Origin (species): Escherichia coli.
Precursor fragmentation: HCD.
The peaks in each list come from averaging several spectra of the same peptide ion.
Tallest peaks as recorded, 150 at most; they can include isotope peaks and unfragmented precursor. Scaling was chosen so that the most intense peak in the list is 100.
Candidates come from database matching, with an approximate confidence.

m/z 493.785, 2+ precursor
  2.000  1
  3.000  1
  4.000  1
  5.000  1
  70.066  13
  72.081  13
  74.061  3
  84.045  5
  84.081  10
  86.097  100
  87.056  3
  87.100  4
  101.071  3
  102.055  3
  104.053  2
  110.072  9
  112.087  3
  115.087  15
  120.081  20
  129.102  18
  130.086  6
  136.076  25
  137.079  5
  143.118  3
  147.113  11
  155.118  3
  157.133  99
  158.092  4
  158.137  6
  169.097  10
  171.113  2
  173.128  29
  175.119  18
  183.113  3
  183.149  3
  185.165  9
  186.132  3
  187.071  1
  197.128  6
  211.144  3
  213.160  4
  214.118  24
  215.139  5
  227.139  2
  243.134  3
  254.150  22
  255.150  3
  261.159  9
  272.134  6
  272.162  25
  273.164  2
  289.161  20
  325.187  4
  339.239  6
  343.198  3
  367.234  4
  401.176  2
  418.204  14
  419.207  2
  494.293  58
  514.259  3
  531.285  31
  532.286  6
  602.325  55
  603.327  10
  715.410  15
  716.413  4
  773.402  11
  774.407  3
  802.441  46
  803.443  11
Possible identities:
- ALSLAIENR (prob. 0.99)
Calculated mass: 985.5556 Da; Intensity explained: 60%; Bonds covered: 7 of 8; Source protein: NADP/NAD-dependent aldehyde dehydrogenase PuuC (puuC, P23883); Residues: 13-21; Organism: Escherichia coli
What each peak is: 86.097 (L/I immonium), 157.133 (a2), 602.325 (y5), 802.441 (y7), 531.285 (y4), 272.162 (b3), 254.150 (b3-H2O), 289.161 (y2), 175.119 (y1), 715.410 (y6), 418.204 (y3), 803.443 (y7 M+1), 603.327 (y5 M+1), 532.286 (y4 M+1), 158.137 (a2 M+1), 272.134 (y2-NH3), 215.139 (IE-CO internal), 84.045 (E-H2O immonium), 367.234 (b4-H2O), 158.092 (y1-NH3), 87.100 (L/I immonium M+1), 716.413 (y6 M+1), 102.055 (E immonium), 514.259 (y4-NH3), 243.134 (IE internal), 112.087 (R-NH3 immonium), 255.150 (b3-H2O M+1), 87.056 (N immonium), 401.176 (y3-NH3), 273.164 (b3 M+1), 419.207 (y3 M+1)